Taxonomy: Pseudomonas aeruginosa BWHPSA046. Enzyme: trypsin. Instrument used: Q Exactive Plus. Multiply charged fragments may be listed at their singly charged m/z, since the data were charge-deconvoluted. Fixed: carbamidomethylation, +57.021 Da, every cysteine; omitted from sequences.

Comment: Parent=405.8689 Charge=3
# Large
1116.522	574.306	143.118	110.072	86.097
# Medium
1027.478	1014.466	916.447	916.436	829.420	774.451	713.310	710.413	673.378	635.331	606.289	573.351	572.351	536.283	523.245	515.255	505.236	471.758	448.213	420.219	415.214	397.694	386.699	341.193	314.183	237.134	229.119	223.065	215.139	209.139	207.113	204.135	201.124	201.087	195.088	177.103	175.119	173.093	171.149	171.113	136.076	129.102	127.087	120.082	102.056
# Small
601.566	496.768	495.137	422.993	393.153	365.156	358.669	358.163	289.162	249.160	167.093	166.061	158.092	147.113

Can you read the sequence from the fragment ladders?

Given a precursor m/z of 405.8689 and a charge of 3+, the neutral mass equals 1214.585 Da.

With water plus a proton (19.018) as the starting point, the y ladder from the C-terminus reads:
y1 147.113: +128.095 = K
y2 204.135: +57.022 = G
y3 341.193: +137.058 = H
y5 635.331: +294.138 = a mass that would fit F + F
y7 829.420: +194.089 = a gap, perhaps G + H, or P + P
y8 916.447: +87.027 = S
y10 1116.522: +200.075 = a gap, perhaps A + E
Remaining mass between the last y ion and MH+: 99.07 = V

That gives V[200.075]S[194.089][294.138]HGK; these steps do not settle the rest.

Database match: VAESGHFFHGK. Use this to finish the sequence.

- AE: calculated 200.080, observed 200.075
- GH: calculated 194.080, observed 194.089
- FF: calculated 294.137, observed 294.138
Calculated mass 1214.583 Da; observed 1214.585 Da.

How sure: 99%
Marked peaks:
ion	m/z
immonium E	102.056
immonium H	110.072
immonium F	120.082
y1-H2O	129.102
a2	143.118
y1	147.113
b2	171.113
y2	204.135
y3	341.193
y6^2	386.699
y7^2	415.214
y9^2	523.245
y5	635.331
y7	829.420
y8	916.447
y9-H2O	1027.478
y10	1116.522